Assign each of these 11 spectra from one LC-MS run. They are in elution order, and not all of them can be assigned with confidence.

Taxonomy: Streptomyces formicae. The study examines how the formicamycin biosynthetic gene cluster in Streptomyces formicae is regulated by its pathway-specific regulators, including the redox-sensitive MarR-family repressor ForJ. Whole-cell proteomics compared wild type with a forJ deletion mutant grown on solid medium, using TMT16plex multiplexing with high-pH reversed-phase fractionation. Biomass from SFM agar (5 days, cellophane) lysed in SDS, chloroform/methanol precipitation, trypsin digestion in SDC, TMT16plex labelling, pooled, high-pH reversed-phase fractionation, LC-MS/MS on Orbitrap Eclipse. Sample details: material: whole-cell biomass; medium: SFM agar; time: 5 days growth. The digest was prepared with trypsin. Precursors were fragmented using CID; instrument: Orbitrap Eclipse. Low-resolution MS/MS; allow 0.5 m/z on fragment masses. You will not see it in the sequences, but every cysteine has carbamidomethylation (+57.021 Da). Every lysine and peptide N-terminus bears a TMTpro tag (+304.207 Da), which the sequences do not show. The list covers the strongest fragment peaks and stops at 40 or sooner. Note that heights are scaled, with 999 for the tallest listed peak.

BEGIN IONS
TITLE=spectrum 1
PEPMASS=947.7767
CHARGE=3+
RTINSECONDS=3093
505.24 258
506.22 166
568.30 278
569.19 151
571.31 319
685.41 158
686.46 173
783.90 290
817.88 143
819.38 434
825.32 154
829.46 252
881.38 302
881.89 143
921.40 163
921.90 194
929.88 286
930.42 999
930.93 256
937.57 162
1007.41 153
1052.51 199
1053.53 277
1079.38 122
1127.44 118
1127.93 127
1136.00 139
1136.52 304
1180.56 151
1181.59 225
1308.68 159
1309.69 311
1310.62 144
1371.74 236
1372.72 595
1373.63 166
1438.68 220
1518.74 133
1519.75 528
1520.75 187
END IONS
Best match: VSHSNPLGN(+0.98)DNNCENAQNPGELR (very weak); VSHSNPLGNDN(+0.98)NCENAQNPGELR (very weak); VSHSNPLGNDNN(+0.98)CENAQNPGELR (very weak)
Same sequence; the site is what is uncertain.
Fragment matches (best match):
  571.31 y5
  1309.69 b10-NH3
  829.46 b5
  1308.68 b10-H2O
  685.41 y6
  1007.41 y18++
  1310.62 b10-NH3 isotope
  1136.00 b18++
  1079.38 b17++ or b8-NH3
  1127.44 y10

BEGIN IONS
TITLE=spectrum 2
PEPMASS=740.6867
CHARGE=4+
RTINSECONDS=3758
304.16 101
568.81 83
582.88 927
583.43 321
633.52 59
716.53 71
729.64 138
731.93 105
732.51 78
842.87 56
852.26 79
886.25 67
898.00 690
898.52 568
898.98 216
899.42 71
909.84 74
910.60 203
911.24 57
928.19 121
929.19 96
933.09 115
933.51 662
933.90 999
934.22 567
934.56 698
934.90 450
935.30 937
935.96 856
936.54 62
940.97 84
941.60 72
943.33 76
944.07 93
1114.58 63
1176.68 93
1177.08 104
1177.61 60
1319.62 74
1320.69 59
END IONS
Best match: TNLVKPGLTYANPASTDRK with an M+1 precursor (moderate)
Fragment matches:
  582.88 b5++
  898.00 y14++
  910.60 y5
  1177.08 b17++
  304.16 y2++
  940.97 b12++
  732.51 b4
  716.53 b8++
  1114.58 y15++
  633.52 b3

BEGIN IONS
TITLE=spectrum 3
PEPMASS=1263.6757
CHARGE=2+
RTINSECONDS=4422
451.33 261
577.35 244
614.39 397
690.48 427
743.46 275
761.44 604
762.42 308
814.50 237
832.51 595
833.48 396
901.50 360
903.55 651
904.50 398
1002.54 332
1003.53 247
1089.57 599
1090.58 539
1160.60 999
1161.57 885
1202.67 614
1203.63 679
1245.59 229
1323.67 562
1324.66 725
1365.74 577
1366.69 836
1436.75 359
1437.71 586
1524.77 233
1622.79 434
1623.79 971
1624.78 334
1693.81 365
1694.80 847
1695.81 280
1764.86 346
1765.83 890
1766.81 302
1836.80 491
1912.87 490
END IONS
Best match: NGTLAAAGELYGTTSAEYK with an M+1 precursor (very strong)
Fragment matches:
  1160.60 y8
  1161.57 y8 isotope
  903.55 b7
  1202.67 b10
  761.44 b5
  1089.57 b9
  832.51 b6
  1365.74 b11
  1323.67 y9
  1622.79 y12
  690.48 b4
  904.50 b7 isotope
  614.39 y2
  833.48 b6 isotope
  1693.81 y13
  901.50 y5
  1436.75 y10
  1764.86 y14
  1002.54 y6
  762.42 b5 isotope
  743.46 y3 or b5-H2O
  451.33 y1
  1003.53 y6 isotope
  577.35 b3
  814.50 y4 or b6-H2O

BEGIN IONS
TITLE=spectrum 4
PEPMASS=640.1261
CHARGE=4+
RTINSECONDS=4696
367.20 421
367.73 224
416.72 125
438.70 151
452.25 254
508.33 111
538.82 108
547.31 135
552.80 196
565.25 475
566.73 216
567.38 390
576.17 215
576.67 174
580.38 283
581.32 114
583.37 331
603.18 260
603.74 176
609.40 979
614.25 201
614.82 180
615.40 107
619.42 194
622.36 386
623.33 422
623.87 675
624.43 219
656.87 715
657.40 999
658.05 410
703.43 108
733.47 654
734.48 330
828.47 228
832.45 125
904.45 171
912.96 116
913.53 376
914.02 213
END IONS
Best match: GDLLEAN(+0.98)GGIFKPQGK (strong)
Fragment matches:
  656.87 y13+++ or y6++
  733.47 y4
  623.33 b10++
  367.20 y4++
  583.37 y5++
  734.48 y4 isotope
  828.47 y10++
  566.73 b9++
  576.17 y11+++
  619.42 y3-NH3 or y12+++
  832.45 b5
  912.96 b12++
  508.33 y2
  703.43 b4

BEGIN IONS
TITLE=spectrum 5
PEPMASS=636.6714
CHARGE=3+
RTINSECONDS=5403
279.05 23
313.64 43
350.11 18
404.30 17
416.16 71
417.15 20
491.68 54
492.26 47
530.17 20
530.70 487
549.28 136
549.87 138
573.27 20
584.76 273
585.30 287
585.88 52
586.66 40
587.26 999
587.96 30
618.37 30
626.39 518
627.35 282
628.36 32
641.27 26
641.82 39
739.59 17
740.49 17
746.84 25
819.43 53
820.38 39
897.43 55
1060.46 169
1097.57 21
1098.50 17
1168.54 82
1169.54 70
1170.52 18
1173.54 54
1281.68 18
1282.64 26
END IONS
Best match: VGGDWYDAIPLPGSR with an M+1 precursor (strong)
Fragment matches:
  626.39 y6
  627.35 y6 isotope
  584.76 b8++
  549.28 b7++
  1168.54 b8
  416.16 y4
  1169.54 b8 isotope
  819.43 b5
  313.64 y6++
  641.27 b9++
  1097.57 b7
  417.15 y4 isotope
  1281.68 b9
  1098.50 b7 isotope
  404.30 b1

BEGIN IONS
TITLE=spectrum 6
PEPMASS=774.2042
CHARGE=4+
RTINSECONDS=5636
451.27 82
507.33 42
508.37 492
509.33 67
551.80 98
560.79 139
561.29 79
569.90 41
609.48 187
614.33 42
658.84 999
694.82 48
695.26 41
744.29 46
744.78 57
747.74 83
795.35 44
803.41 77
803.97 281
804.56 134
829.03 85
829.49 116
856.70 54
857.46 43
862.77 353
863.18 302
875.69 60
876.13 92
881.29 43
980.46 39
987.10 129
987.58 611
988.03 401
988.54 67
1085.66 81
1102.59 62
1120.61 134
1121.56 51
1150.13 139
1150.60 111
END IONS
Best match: N(+0.98)GKPVLGLFAPGNVPVEWTGK (moderate)
Fragment matches:
  987.58 b14++
  508.37 y2
  803.97 b10++
  609.48 y3
  1150.13 b17++
  560.79 y7++
  1120.61 y7
  451.27 y1
  1085.66 b16++
  509.33 y2 isotope
  1102.59 y7-H2O
  1121.56 y7 isotope
  744.29 y11++
  881.29 b12++

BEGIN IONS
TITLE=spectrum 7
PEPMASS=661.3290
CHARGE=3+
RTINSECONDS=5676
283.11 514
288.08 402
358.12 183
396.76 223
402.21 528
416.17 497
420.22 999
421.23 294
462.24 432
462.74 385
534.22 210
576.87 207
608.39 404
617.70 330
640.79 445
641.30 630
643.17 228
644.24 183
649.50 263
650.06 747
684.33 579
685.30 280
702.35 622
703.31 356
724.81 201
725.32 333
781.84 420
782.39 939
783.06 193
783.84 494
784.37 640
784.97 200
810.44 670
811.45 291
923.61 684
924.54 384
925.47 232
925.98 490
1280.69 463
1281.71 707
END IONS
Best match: FWTAINDQPANPW(+3.99)N (weak)
Fragment matches:
  420.22 y3
  782.39 b11++
  923.61 b5
  810.44 b4
  641.30 b8++
  702.35 y6
  684.33 y6-H2O
  402.21 y3-H2O
  1280.69 b8
  924.54 b5 isotope
  703.31 y6 isotope
  725.32 b10++
  421.23 y3 isotope
  811.45 b4 isotope
  534.22 y4
  576.87 b7++

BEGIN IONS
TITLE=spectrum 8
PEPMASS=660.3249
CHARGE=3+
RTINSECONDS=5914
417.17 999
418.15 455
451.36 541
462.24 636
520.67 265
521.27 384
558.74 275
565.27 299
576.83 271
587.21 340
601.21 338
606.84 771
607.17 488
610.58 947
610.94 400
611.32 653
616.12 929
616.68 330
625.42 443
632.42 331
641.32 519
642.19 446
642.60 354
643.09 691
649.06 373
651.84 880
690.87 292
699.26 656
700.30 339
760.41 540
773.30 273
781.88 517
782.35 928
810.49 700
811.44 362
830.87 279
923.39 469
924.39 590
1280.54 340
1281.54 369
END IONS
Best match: FWTAINDQPANPWN(+0.98) (weak); FWTAINDQPAN(+0.98)PWN (very weak)
Same sequence; the site is what is uncertain.
Fragment matches (best match):
  417.17 y3
  810.49 b4
  699.26 y6
  641.32 b8++
  781.88 b11++
  923.39 b13++ or b5
  811.44 b4 isotope
  1280.54 b8
  700.30 y6 isotope
  830.87 b12++
  773.30 b11-H2O++ or b11-NH3++
  576.83 b7++

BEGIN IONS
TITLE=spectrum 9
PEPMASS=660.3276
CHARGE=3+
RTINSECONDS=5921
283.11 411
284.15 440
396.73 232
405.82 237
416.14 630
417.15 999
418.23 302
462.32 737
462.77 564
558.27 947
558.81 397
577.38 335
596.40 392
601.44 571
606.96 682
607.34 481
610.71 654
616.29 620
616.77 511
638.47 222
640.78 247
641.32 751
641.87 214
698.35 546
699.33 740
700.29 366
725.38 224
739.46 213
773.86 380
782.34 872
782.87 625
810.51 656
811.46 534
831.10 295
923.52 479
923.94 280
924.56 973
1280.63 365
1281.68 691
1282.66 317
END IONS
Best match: FWTAIN(+0.98)DQPANPWN (moderate); FWTAINDQ(+0.98)PANPWN (very weak)
Same sequence; the site is what is uncertain.
Fragment matches (best match):
  782.34 b11++
  641.32 b8++
  1281.68 b8
  810.51 b4
  416.14 y3
  601.44 y5
  698.35 y6
  923.52 b5
  577.38 b7++
  1282.66 b8 isotope
  831.10 b12++
  923.94 b13++
  405.82 b4++
  725.38 b10++
  638.47 b2
  739.46 b3

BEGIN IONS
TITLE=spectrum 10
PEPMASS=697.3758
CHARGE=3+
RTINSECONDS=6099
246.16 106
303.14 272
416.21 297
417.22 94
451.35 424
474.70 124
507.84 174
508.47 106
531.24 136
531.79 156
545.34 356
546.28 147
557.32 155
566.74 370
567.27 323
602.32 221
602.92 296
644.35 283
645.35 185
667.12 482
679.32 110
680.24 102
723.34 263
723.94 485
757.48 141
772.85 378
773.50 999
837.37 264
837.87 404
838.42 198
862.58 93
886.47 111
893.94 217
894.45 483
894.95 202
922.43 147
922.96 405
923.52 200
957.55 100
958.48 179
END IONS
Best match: AADGAEELAAELVELGAR with an M+1 precursor (strong)
Fragment matches:
  894.45 b15++
  667.12 b11++
  922.96 b16++
  837.87 b14++
  772.85 b13++
  566.74 b9++
  545.34 y5
  416.21 y4
  644.35 y6
  303.14 y3
  723.34 b12++
  602.32 b10++
  958.48 b17++
  546.28 y5 isotope
  757.48 y7
  886.47 y8
  246.16 y2
  957.55 y9
  417.22 y4 isotope

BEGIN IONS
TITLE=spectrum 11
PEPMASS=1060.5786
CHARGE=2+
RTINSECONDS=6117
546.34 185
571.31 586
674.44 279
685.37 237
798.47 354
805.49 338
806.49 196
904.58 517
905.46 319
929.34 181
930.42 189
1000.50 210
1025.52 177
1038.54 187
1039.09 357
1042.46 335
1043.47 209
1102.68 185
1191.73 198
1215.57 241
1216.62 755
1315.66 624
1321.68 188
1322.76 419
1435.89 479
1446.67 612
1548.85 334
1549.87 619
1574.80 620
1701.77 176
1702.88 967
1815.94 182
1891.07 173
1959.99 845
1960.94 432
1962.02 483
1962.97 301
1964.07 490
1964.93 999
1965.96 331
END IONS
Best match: LQQMVN(+0.98)TAMLNPLWR (strong)
Fragment matches:
  1702.88 y14
  1216.62 y10
  1315.66 y11
  1574.80 y13
  1549.87 b11
  1446.67 y12
  571.31 y4
  904.58 b5
  1435.89 b10
  1322.76 b9
  798.47 y6
  805.49 b4
  905.46 b5 isotope
  674.44 b3
  685.37 y5
  1000.50 y8
  1191.73 b8
  806.49 b4 isotope
  1102.68 b7-H2O
  546.34 b2
  929.34 y7